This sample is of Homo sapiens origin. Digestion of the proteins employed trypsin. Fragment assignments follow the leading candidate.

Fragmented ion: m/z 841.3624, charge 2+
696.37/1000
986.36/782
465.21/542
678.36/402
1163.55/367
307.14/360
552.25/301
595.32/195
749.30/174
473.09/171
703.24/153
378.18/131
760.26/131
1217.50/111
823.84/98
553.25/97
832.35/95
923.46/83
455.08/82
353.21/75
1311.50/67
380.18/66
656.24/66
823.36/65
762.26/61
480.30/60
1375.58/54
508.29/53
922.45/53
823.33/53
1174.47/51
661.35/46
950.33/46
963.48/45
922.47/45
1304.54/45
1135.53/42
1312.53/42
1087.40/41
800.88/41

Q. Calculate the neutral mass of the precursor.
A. First m/z − 1.00728, then × 2: 1680.710 Da.

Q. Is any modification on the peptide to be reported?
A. Yes, the peptide is modified: trioxidation on C11 and carbamidomethylation on C15.

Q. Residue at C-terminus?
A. That is lysine (K).

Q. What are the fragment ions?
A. y2+ = 307.14 | y3+ = 378.18 | y4+ = 465.21 | a5+ = 480.30 | b5+ = 508.29 | y5+ = 552.25 | b6+ = 595.32 | y12++ = 656.24 | b7-H2O+ = 678.36 | b7+ = 696.37 | y6+ = 703.24 | y14++ = 749.30 | y7+ = 760.26 | prec-H2O++ = 832.35 | b9+ = 922.47 | y9+ = 986.36 | y10+ = 1087.40 | b12+ = 1217.50 | b13+ = 1304.54 | y12+ = 1311.50 | b14+ = 1375.58

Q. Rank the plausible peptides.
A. AISVHSTPEGC[+47.9847]SSAC[+57.0215]K - probable

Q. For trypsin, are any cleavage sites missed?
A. Zero.